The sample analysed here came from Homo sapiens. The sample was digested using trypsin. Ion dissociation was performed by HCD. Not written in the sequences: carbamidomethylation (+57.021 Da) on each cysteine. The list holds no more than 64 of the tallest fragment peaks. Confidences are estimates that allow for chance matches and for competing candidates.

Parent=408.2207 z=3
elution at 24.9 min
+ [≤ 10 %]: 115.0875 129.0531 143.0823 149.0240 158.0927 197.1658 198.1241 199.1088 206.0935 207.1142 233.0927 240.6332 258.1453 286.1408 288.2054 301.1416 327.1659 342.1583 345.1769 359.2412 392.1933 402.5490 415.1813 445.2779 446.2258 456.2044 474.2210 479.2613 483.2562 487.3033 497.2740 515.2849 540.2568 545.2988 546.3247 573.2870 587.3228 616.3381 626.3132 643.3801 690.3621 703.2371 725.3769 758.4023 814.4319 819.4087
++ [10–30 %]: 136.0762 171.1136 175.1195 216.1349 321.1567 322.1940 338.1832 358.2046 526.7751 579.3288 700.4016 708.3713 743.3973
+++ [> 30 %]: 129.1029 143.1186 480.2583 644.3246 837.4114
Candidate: GLSKEEVAAYR, 99%
PTMs: none
Elemental formula: C53H87N15O18
From protein: Tetratricopeptide repeat protein 29 (TTC29, Q8NA56)
Species: Homo sapiens
Annotation: 115.0875 (int AA-28), 136.0762 (imm. Y), 143.0823 (int AA), 143.1186 (a2), 158.0927 (y1-17), 171.1136 (b2), 175.1195 (y1), 198.1241 (int SK-18), 216.1349 (int SK), 240.6332 (y4^2), 258.1453 (b3), 321.1567 (y2-17), 327.1659 (int SKE-18), 338.1832 (y2), 345.1769 (int SKE), 392.1933 (y3-17), 402.5490 (p-17^3), 474.2210 (int SKEE), 480.2583 (y4), 483.2562 (y8^2), 497.2740 (b5-18), 515.2849 (b5), 526.7751 (y9^2), 579.3288 (y5), 626.3132 (b6-18), 644.3246 (b6), 690.3621 (y6-18), 708.3713 (y6), 725.3769 (b7-18), 743.3973 (b7), 814.4319 (b8), 819.4087 (y7-18), 837.4114 (y7)